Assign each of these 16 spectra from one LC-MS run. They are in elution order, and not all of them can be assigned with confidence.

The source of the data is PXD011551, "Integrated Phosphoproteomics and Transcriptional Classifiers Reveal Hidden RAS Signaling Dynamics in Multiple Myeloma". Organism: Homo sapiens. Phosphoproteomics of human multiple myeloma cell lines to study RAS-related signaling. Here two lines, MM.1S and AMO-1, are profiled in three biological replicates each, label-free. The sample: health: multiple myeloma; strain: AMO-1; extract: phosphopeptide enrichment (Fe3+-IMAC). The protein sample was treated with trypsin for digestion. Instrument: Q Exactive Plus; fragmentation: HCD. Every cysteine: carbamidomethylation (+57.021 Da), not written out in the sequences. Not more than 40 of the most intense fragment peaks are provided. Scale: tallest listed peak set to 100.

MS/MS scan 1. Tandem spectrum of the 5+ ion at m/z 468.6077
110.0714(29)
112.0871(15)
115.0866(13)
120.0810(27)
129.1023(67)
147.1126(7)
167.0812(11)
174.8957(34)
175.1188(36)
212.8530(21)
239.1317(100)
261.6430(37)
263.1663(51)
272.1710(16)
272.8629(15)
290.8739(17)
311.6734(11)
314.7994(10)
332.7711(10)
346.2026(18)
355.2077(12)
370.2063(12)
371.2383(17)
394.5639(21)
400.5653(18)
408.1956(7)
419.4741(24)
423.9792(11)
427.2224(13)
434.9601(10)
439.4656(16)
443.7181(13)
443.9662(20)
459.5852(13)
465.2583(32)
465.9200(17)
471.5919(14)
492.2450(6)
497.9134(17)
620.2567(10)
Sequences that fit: unidentified

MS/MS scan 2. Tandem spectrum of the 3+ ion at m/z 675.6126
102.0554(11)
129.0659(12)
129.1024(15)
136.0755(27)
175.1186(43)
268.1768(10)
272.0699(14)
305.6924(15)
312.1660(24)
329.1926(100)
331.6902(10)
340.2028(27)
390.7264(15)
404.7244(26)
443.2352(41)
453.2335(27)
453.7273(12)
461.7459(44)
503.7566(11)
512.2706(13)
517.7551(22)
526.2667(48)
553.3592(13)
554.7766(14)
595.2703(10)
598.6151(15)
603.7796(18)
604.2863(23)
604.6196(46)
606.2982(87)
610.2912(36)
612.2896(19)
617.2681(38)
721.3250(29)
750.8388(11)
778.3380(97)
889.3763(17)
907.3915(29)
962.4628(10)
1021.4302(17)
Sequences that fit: no reliable match

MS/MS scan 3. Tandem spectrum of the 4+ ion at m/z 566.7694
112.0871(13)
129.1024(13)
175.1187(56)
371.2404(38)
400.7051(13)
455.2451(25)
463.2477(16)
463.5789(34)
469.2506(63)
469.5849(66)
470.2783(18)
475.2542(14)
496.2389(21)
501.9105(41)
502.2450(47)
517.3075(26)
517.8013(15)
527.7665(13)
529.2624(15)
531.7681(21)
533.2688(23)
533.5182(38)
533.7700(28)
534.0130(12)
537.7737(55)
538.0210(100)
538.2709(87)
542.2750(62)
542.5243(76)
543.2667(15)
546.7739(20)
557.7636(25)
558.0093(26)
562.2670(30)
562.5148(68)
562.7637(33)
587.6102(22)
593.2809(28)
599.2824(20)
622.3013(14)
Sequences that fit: unassigned

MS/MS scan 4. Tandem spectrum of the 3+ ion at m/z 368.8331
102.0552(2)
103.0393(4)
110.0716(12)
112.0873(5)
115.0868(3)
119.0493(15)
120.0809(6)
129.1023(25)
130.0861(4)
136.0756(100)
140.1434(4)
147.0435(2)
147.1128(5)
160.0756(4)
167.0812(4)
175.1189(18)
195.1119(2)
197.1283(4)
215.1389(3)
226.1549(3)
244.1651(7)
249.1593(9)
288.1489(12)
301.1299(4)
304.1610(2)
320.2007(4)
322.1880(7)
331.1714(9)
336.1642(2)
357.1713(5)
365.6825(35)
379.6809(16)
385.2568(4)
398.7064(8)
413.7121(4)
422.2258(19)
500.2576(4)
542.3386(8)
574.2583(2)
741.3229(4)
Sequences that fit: unassigned

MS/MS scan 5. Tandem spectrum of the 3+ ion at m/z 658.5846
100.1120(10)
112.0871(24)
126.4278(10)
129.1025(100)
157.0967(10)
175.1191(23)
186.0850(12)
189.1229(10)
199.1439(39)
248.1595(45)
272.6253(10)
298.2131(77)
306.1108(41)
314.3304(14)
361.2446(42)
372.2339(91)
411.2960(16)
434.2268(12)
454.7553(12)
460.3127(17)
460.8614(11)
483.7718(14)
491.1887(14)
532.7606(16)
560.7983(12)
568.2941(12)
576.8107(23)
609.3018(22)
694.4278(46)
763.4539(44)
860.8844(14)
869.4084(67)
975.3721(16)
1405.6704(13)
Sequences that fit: unknown

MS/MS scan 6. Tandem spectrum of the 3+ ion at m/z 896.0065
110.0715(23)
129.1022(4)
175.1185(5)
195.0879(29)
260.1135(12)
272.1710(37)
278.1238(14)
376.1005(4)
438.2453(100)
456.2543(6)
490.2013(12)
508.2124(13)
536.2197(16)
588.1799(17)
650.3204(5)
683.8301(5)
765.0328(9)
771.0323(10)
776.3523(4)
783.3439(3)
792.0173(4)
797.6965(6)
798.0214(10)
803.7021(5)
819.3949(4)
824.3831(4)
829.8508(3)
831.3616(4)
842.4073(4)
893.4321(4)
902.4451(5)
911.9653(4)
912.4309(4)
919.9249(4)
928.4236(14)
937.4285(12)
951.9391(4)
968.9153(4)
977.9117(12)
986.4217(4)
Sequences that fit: not identified

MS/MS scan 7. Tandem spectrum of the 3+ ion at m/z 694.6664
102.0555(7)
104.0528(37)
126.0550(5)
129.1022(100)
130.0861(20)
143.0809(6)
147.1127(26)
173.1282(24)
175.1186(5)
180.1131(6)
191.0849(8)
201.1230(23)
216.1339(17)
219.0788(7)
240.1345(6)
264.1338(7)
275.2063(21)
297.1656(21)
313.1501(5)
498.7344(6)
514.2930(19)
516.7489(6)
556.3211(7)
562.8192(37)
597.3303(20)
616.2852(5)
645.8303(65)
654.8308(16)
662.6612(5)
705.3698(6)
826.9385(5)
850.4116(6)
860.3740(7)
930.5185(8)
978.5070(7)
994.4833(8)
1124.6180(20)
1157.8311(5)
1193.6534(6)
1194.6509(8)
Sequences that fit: unknown

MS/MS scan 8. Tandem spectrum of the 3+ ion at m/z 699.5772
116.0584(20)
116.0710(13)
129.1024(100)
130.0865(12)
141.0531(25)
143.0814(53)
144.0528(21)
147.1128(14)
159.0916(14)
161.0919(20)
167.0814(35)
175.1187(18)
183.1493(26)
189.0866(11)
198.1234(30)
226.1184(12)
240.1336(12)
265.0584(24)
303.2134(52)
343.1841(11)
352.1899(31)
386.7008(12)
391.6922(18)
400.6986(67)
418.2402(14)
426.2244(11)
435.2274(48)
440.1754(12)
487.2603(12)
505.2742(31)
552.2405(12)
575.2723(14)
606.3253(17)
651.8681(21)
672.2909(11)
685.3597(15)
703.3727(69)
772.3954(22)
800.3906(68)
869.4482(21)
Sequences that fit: unidentified

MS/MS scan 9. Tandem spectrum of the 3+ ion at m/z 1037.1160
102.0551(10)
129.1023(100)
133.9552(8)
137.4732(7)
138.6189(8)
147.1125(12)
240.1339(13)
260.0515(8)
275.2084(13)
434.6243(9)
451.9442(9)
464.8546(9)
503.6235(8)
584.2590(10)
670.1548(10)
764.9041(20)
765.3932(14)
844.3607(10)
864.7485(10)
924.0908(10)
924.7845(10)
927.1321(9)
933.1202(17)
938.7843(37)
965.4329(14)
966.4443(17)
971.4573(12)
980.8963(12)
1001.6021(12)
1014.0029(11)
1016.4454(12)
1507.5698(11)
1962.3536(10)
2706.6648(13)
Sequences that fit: no confident match

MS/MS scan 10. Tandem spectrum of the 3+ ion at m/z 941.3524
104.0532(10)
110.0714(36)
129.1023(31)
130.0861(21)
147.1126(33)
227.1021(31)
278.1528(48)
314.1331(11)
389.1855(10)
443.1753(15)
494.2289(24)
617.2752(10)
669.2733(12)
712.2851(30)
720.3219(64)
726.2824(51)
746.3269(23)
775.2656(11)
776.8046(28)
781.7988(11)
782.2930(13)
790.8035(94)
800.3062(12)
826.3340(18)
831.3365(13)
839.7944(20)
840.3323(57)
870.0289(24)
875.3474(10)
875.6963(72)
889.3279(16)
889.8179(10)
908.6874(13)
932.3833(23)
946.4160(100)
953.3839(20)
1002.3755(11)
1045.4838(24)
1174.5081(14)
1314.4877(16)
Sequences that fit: none found

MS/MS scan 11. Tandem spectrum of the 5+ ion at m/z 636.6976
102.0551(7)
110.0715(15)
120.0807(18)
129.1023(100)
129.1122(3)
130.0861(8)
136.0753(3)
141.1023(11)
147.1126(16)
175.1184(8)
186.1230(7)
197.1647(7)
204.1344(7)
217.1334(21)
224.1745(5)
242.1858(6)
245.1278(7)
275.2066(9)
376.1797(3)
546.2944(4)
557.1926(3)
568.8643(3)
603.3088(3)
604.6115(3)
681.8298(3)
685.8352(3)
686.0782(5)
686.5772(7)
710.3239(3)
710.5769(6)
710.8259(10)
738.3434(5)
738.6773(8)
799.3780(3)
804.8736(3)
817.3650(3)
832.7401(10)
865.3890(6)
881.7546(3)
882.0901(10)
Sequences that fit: no reliable match

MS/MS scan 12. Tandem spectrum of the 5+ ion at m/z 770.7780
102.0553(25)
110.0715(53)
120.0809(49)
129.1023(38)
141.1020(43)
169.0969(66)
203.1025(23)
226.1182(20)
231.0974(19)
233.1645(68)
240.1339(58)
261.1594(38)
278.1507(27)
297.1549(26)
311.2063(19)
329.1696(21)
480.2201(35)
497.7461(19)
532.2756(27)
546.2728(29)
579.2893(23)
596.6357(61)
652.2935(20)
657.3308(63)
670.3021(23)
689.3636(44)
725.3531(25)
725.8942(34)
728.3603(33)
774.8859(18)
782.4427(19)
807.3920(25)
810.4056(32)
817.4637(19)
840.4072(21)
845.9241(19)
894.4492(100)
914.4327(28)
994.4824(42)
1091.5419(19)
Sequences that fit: no confident match

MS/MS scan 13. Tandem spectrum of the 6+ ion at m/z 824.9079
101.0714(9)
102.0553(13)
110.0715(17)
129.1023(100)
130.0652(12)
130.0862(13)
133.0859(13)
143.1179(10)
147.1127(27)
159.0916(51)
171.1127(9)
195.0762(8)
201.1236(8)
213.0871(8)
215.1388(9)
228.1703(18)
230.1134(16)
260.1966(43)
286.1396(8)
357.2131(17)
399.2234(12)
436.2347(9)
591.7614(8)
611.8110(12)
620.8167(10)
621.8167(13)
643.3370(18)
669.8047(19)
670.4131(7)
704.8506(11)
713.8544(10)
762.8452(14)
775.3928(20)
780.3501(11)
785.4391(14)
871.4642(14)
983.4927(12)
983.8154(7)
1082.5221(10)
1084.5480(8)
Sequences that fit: no reliable match

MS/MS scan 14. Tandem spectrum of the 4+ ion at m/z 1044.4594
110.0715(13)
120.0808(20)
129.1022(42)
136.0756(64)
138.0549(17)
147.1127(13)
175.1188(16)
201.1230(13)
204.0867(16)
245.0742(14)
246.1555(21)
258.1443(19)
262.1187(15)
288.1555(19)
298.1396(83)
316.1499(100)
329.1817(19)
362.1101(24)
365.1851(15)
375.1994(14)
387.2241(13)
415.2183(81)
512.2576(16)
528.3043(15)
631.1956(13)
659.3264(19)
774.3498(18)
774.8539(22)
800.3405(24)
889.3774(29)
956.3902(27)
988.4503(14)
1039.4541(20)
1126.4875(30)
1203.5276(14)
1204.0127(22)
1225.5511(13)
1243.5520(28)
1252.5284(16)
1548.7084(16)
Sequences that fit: none found

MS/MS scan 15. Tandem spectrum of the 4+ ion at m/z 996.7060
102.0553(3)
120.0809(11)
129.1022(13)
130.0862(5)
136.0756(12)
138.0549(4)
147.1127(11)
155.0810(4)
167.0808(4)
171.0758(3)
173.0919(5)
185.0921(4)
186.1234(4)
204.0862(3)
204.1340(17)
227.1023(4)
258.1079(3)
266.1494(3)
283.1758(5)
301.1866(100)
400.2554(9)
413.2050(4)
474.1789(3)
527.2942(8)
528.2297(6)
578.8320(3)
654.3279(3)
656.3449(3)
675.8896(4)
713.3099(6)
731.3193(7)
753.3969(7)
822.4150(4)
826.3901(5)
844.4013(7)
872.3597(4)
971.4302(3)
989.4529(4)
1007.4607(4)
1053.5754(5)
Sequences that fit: unidentified

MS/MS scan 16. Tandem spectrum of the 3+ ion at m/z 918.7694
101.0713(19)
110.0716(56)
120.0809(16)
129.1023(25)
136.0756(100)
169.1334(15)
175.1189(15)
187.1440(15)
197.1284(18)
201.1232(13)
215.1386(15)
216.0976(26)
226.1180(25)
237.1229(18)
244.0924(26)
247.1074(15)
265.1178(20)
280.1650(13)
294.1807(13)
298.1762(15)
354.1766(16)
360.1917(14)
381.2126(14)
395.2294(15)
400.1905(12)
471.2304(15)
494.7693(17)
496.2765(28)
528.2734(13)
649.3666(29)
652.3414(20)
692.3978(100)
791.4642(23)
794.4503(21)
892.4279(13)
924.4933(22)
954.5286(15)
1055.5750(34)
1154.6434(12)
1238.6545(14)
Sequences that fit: no reliable match